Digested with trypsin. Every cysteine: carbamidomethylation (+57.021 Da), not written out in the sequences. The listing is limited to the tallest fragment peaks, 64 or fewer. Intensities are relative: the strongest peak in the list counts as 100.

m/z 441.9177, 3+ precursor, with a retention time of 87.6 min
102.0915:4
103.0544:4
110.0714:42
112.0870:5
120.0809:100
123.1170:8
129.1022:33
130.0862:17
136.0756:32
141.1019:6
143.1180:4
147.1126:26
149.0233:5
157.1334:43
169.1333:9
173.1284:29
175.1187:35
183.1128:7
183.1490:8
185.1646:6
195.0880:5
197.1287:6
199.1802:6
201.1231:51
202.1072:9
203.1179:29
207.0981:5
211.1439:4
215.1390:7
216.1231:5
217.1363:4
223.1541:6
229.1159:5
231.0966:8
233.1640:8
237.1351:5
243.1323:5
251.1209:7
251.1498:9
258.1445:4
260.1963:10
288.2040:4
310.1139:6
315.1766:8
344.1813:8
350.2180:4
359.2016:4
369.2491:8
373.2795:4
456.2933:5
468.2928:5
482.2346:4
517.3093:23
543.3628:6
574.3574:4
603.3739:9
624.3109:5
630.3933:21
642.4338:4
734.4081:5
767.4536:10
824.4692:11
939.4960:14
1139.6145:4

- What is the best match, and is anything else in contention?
  AISLDGHLSVGVR, confident

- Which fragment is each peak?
  110.0714 H immonium, 112.0870 R-NH3 immonium, 157.1334 a2, 175.1187 y1, 310.1139 internal-DGH, 517.3093 y5, 630.3933 y6, 767.4536 y7, 824.4692 y8, 939.4960 y9, 1139.6145 y11

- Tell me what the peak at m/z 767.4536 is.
  The peak at m/z 767.4536 belongs to y7, i.e. the last 7 residues (HLSVGVR), charge 1+.

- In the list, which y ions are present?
  y1, y5, y6, y7, y8, y9 and y11.

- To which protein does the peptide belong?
  Proteasome subunit alpha type-6 (A0A3Q0KVA6), residues 32 to 44.